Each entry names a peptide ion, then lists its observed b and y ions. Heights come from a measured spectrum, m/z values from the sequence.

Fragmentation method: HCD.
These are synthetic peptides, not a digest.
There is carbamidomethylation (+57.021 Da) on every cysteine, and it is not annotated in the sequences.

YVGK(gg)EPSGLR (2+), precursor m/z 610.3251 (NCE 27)
175.119; 40 "y1",
263.139; 230 "b2",
320.160; 40 "b3",
345.224; 30 "y3",
432.257; 20 "y4",
450.749; 90 "y7++",
479.259; 569 "y8++",
528.793; 220 "y9++",
529.309; 629 "y5",
562.298; 110 "b4",
658.352; 440 "y6",
691.341; 140 "b5",
900.490; 100 "y7",
957.511; 999 "y8",
1045.531; 10 "b9",
1056.580; 40 "y9"

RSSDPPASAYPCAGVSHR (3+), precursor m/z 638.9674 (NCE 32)
175.119; 50 "y1",
272.130; 20 "b5++",
312.178; 20 "y2",
320.656; 80 "b6++",
356.175; 60 "b7++",
393.687; 40 "y7++",
399.210; 50 "y3",
399.691; 70 "b8++",
435.209; 30 "b9++",
442.214; 669 "y8++",
446.199; 490 "b4",
498.278; 20 "y4",
516.741; 20 "b10++",
523.745; 90 "y9++",
543.252; 110 "b5",
555.300; 120 "y5",
626.337; 170 "y6",
709.312; 20 "b14++",
711.342; 70 "b7",
735.351; 60 "y14++",
786.368; 160 "y7",
798.374; 70 "b8",
869.411; 500 "b9",
883.420; 999 "y8",
1032.474; 220 "b10",
1046.484; 60 "y9",
1117.521; 20 "y10",
1204.553; 10 "y11"

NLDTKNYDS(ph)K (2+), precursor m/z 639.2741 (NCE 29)
147.113; 270 "y1",
228.134; 999 "b2",
314.111; 140 "y2",
343.161; 340 "b3",
444.209; 230 "b4",
706.244; 330 "y5",
849.410; 190 "b7",
935.387; 509 "y7",
964.437; 400 "b8",
1050.414; 709 "y8"

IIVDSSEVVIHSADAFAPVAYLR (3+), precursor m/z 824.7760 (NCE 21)
175.119; 10 "y1",
227.175; 509 "b2",
326.244; 80 "b3",
359.716; 170 "y6++",
395.235; 40 "y7++",
441.271; 50 "b4",
451.266; 20 "y3",
468.769; 10 "y8++",
522.303; 20 "y4",
528.303; 20 "b5",
596.832; 10 "b11++",
621.372; 20 "y5",
640.348; 20 "b12++",
640.835; 10 "y12++",
675.867; 30 "b13++",
709.365; 50 "y13++",
718.425; 500 "y6",
733.380; 110 "b14++",
744.377; 20 "b7",
765.907; 40 "y14++",
768.899; 200 "b15++",
789.462; 210 "y7",
815.441; 70 "y15++",
842.433; 110 "b16++",
843.446; 70 "b8",
864.975; 50 "y16++",
877.952; 170 "b17++",
929.497; 40 "y17++",
936.530; 120 "y8",
942.514; 20 "b9",
973.013; 80 "y18++",
1007.567; 50 "y9",
1016.529; 110 "y19++",
1055.598; 10 "b10",
1074.042; 320 "y20++",
1122.594; 60 "y10",
1123.576; 999 "y21++",
1180.118; 40 "y22++",
1193.631; 10 "y11",
1280.663; 20 "y12",
1417.722; 20 "y13",
1536.790; 20 "b15",
1683.859; 10 "b16",
1754.896; 20 "b17"

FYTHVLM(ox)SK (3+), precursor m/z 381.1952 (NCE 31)
147.113; 120 "y1",
234.145; 230 "y2",
311.139; 10 "b2",
365.699; 999 "y6++",
381.180; 240 "y3",
416.223; 480 "y7++",
494.264; 470 "y4",
497.755; 230 "y8++",
549.246; 40 "b4",
593.333; 599 "y5",
648.314; 10 "b5",
730.392; 220 "y6",
831.439; 50 "y7"

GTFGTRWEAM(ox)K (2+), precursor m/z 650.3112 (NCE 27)
147.113; 639 "y1",
159.076; 190 "b2",
294.148; 490 "y2",
306.145; 30 "b3",
363.166; 60 "b4",
365.185; 609 "y3",
469.232; 40 "y7++",
494.228; 100 "y4",
497.742; 190 "y8++",
503.741; 170 "b9++",
571.277; 829 "y9++",
577.258; 170 "b10++",
620.315; 280 "b6",
621.800; 210 "y10++",
680.307; 140 "y5",
806.394; 130 "b7",
836.408; 70 "y6",
935.437; 999 "b8",
937.456; 110 "y7",
994.477; 340 "y8",
1006.474; 869 "b9",
1141.546; 180 "y9",
1153.510; 539 "b10"

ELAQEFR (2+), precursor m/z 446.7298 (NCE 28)
175.119; 110 "y1",
243.134; 120 "b2",
290.148; 50 "y4++",
322.187; 340 "y2",
325.666; 90 "y5++",
382.208; 20 "y6++",
451.230; 539 "y3",
579.289; 509 "y4",
650.326; 999 "y5",
763.410; 40 "y6"

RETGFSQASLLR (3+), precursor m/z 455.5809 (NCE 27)
175.119; 110 "y1",
244.663; 30 "y4++",
280.182; 20 "y5++",
286.151; 20 "b2",
288.203; 160 "y2",
296.148; 50 "b5++",
339.664; 170 "b6++",
344.211; 20 "y6++",
387.199; 30 "b3",
387.727; 20 "y7++",
401.287; 190 "y3",
403.693; 30 "b7++",
439.212; 60 "b8++",
444.220; 689 "b4",
488.319; 849 "y4",
559.356; 999 "y5",
591.289; 769 "b5",
678.321; 220 "b6",
687.415; 150 "y6",
774.447; 50 "y7",
806.379; 160 "b7",
877.416; 20 "b8"